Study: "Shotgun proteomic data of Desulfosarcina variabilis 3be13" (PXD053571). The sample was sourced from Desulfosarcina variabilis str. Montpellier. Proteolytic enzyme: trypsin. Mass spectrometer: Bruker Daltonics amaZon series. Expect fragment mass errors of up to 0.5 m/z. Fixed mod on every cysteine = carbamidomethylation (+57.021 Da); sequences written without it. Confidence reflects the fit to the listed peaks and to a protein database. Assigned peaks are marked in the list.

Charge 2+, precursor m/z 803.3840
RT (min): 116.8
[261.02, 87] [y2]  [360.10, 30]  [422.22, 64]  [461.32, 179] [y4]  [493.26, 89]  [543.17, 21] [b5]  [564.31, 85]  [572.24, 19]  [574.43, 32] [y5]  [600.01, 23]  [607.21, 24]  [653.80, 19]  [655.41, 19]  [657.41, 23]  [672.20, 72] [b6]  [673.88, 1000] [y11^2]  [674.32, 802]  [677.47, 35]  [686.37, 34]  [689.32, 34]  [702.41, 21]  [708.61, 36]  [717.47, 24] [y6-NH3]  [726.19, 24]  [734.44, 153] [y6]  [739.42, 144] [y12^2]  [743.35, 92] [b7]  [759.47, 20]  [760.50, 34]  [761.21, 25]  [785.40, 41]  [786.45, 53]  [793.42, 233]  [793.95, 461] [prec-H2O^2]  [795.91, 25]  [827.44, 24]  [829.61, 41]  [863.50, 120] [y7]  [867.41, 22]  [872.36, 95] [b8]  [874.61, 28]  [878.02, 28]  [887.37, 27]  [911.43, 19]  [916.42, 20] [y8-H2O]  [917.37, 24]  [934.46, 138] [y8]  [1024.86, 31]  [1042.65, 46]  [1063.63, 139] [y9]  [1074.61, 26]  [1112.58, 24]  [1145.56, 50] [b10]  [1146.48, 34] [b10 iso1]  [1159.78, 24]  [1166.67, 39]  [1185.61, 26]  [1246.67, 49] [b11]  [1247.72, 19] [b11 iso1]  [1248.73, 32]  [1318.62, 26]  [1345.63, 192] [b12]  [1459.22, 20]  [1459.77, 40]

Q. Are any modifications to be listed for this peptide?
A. None.

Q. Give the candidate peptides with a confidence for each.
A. AGMPWEAECITVNK
Confidence in the match: very strong

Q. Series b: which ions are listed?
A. b5, b6, b7, b8, b10, b11 and b12.

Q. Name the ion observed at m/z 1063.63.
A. m/z 1063.63 is due to y9, that is, the last 9 residues (EAECITVNK), charge 1+.

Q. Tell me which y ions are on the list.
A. y2, y4, y5, y6, y7, y8, y9, y11 and y12.

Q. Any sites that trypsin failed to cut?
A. No missed sites.